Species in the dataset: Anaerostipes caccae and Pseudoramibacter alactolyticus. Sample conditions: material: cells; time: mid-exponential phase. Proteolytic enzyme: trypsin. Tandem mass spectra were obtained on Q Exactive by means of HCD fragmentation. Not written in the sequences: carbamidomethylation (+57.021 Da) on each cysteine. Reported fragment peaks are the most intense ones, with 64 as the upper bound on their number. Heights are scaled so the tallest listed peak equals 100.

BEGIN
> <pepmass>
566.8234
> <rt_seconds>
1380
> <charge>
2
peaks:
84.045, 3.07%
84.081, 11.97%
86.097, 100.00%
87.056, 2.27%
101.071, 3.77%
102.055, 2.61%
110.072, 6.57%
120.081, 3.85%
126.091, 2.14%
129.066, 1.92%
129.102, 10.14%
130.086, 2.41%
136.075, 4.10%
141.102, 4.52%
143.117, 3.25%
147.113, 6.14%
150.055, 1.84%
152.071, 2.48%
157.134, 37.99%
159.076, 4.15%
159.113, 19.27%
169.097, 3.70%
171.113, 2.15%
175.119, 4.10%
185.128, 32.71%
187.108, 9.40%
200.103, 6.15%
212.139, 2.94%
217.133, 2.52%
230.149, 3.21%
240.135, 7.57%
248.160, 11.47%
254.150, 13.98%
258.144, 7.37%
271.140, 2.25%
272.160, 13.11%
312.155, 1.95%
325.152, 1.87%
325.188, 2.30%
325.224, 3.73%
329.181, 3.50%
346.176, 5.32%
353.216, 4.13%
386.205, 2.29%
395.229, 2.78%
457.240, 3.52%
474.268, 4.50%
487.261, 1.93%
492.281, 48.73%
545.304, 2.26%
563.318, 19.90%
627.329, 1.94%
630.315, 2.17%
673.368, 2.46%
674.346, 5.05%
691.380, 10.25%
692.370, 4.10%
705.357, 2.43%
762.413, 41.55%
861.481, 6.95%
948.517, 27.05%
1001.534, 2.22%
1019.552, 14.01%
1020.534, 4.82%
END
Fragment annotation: y1 = 147.113 | y2 = 248.160 | y3 = 395.229 | y4 = 492.281 | y5 = 563.318 | y6 = 691.380 | y7 = 762.413 | y8 = 861.481 | y9 = 948.517 | y10 = 1019.552 | b2 = 185.128 | b3 = 272.160 | y1-H2O = 129.102 | y1-NH3 = 130.086 | y2-H2O = 230.149 | y4-H2O = 474.268 | y5-H2O = 545.304 | y6-H2O = 673.368 | y6-NH3 = 674.346 | y10-H2O = 1001.534 | b3-H2O = 254.150 | b4-H2O = 353.216 | a2 = 157.134 | internal-AP-CO = 141.102 | internal-VA-CO = 143.117 | internal-AS = 159.076 | internal-SV-CO = 159.113 | internal-AP = 169.097 | internal-VA = 171.113 | internal-SV = 187.108 | internal-AQ = 200.103 | internal-ASV-H2O = 240.135 | internal-ASV = 258.144 | internal-AQA = 271.140 | internal-ASVA = 329.181 | internal-PFT = 346.176 | internal-SVAQ = 386.205 | imm. Q-NH3 = 84.045 | imm. K-NH3 = 84.081 | imm. L/I = 86.097 | imm. Q = 101.071 | imm. F = 120.081
Hits:
1) IASVAQAPFTK (99%)
Molecular formula: C52H85N13O15
Monoisotopic mass: 1131.6288 Da
Precursor error: +3.0 ppm
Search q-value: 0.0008
Precursor neutral mass: 1131.632 Da
Order not fixed by the main ion series: none